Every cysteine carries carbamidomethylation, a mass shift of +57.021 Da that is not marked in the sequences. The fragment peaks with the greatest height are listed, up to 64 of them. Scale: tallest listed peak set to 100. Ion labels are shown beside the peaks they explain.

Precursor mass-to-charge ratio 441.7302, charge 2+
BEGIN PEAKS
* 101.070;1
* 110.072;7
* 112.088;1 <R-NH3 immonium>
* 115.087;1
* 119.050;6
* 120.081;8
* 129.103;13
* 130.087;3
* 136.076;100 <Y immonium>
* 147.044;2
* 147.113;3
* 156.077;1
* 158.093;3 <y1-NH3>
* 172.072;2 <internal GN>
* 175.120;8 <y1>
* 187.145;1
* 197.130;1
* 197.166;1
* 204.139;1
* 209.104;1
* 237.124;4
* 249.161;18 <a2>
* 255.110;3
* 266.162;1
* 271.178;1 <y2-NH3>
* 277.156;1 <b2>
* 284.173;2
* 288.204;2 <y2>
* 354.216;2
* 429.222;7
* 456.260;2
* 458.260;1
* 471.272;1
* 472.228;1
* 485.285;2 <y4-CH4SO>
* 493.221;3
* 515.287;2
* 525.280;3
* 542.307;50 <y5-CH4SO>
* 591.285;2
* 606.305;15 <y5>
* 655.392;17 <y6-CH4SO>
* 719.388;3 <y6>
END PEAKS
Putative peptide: YLGNM[+15.9949]LR
Probability correct: 0.95
Modified residues: oxidation on M5
Formula: C38H63N11O11S
Monoisotopic mass: 881.4429 Da
Intensity explained: 72%
Neutral mass: 881.446 Da
Order not fixed by the main ion series: G3-M5

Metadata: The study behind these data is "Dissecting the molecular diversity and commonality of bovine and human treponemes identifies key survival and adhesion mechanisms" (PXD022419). Sample conditions: organism: Treponema sp. T19; material: cell pellet. Digestion enzyme: trypsin. Source instrument: Q Exactive.